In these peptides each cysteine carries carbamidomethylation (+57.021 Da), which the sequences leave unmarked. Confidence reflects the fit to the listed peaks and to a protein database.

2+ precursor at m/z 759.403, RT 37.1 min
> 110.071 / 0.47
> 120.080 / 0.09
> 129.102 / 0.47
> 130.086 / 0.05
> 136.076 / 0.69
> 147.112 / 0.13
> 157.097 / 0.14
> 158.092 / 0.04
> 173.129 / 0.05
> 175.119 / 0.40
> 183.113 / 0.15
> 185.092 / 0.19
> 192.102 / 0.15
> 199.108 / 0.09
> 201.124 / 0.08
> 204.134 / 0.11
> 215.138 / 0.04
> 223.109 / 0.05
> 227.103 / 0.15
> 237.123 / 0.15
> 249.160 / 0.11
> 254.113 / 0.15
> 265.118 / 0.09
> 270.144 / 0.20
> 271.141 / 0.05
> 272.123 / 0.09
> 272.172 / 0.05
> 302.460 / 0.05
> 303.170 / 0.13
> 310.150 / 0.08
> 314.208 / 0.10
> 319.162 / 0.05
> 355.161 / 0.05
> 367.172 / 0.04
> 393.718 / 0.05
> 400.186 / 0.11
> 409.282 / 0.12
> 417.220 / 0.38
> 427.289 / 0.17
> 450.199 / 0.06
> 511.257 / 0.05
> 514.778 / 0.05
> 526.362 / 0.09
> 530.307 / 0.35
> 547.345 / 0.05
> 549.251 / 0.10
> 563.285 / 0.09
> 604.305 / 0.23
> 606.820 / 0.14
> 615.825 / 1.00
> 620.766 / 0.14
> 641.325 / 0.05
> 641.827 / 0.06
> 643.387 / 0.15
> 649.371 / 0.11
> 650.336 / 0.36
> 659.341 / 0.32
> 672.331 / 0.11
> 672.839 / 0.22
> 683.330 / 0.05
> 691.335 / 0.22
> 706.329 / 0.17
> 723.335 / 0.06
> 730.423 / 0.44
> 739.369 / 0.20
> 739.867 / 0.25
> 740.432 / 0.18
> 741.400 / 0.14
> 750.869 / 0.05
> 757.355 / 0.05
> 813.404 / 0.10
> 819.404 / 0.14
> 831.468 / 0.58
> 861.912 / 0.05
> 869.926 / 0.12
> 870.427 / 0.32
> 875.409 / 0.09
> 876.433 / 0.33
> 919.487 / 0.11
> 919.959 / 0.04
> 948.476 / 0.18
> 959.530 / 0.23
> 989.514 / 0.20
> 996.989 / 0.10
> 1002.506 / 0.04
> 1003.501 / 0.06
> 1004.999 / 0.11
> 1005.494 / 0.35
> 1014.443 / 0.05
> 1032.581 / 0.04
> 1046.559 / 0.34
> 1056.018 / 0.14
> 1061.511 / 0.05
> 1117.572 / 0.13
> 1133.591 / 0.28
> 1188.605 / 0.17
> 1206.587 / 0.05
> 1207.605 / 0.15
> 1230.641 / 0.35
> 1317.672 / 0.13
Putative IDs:
* ISSPSSQTSIINQR (confidence 0.99)
Modified residues: none; Molecular formula: C62H108N20O24; Monoisotopic mass: 1516.7845 Da; Share of listed intensity explained: 40%; Backbone bonds with an ion: 11 of 13; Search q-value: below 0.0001; Source protein: Uncharacterized protein (A0A7M7Q1E2); Precursor neutral mass: 1516.791 Da; Stretches of unproven order: I1-S2, N12-Q13
Fragment matches: 175.119: y1+, 417.220: y3+, 530.307: y4+, 643.387: y5+, 730.423: y6+, 831.468: y7+, 959.530: y8+, 1046.559: y9+, 1133.591: y10+, 1230.641: y11+, 615.825: y11++, 1317.672: y12+, 659.341: y12++, 201.124: b2+, 875.409: b9+, 158.092: y1-NH3+, 514.778: y9-H2O++, 606.820: y11-H2O++, 650.336: y12-H2O++, 183.113: b2-H2O+, 270.144: b3-H2O+, 173.129: a2+, 254.113: int SSP-H2O, 272.123: int SSP, 314.208: int SII

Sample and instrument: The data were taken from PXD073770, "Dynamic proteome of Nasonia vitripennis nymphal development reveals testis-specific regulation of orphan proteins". The sample under study is from Nasonia vitripennis. Enzyme: trypsin. Tandem mass spectra were obtained on Q Exactive HF.